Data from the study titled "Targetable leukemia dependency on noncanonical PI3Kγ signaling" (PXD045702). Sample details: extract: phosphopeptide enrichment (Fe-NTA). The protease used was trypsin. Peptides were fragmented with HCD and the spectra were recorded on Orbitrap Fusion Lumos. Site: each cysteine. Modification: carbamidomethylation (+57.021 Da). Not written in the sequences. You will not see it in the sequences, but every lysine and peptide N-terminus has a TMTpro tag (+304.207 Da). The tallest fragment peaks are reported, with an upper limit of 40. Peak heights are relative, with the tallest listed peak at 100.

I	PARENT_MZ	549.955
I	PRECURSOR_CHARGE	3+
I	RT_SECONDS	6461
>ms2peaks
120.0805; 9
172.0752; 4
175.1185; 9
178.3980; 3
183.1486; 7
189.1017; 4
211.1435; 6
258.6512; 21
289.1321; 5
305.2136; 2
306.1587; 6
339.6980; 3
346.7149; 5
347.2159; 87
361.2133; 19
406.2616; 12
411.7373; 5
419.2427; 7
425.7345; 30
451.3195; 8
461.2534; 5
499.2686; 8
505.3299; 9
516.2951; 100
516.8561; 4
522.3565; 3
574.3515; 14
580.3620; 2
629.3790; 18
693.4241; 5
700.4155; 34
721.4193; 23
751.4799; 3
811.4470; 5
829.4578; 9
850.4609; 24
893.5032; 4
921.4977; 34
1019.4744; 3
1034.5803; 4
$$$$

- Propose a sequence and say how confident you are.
  TVS[+79.9663]FEALPIMR (very strong)

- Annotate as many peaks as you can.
  120.08 → immonium F
175.12 → y1
183.15 → internal-LP-CO
211.14 → internal-LP
258.65 → y4 2+
289.13 → y2-NH3
305.21 → intact tag
306.16 → y2
406.26 → b1
419.24 → y3
499.27 → y4-NH3
505.33 → b2
516.30 → y4
574.35 → b3-H3PO4
629.38 → y5
700.42 → y6
721.42 → b4-H3PO4
811.45 → y7-H2O
829.46 → y7
850.46 → b5-H3PO4
921.50 → b6-H3PO4
1019.47 → b6
1034.58 → b7-H3PO4

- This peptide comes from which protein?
  Serine/threonine-protein phosphatase 6 regulatory ankyrin repeat subunit A (ANKRD28, O15084), residues 1009 to 1019.

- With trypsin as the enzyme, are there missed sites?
  None present.

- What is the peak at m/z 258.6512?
  That's y4 2+ at m/z 258.6512, in other words the last 4 residues (PIMR), charge 2+.